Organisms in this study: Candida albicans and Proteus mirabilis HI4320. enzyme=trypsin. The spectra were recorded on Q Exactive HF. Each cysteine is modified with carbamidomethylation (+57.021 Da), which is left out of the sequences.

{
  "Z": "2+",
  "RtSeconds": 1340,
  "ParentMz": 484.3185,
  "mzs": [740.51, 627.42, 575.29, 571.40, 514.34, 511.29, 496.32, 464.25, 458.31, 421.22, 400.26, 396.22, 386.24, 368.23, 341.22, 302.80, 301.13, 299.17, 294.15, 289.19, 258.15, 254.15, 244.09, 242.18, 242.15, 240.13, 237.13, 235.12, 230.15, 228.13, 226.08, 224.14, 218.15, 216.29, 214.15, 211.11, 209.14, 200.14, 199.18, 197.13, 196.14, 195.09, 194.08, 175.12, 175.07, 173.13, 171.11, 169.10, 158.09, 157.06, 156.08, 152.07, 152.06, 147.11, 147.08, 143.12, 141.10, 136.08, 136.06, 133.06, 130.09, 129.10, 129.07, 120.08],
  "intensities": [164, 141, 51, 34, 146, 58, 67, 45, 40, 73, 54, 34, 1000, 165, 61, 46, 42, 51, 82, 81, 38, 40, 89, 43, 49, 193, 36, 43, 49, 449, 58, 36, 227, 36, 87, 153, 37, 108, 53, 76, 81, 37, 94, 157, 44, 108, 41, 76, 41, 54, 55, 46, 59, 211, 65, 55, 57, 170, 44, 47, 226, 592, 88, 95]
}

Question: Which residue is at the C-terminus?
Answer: It is lysine (K).

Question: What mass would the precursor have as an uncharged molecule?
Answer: 966.622 Da; that is (m/z − 1.00728) times 2.

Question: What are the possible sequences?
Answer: VQIIKPAAK, 99%

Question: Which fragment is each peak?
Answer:
  129.10 y1-H2O+
  130.09 y1-NH3+
  141.10 internal-PA-CO
  147.11 y1+
  169.10 internal-PA
  200.14 a2+
  211.11 b2-NH3+
  214.15 internal-QI-CO
  218.15 y2+
  228.13 b2+
  240.13 internal-PAA
  242.15 internal-QI
  242.18 internal-IK
  289.19 y3+
  341.22 b3+
  368.23 y4-H2O+
  386.24 y4+
  514.34 y5+
  627.42 y6+
  740.51 y7+

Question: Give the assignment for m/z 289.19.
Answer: The peak at m/z 289.19 comes from y3+, that is, the last 3 residues (AAK), charge 1+.

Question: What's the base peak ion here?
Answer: Peak at m/z 386.24, assigned y4+: the last 4 residues (PAAK), charge 1+.

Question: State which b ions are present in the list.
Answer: b2 and b3.

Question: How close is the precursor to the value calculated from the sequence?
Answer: The error is -0.2 ppm, given a calculated m/z of 484.3186.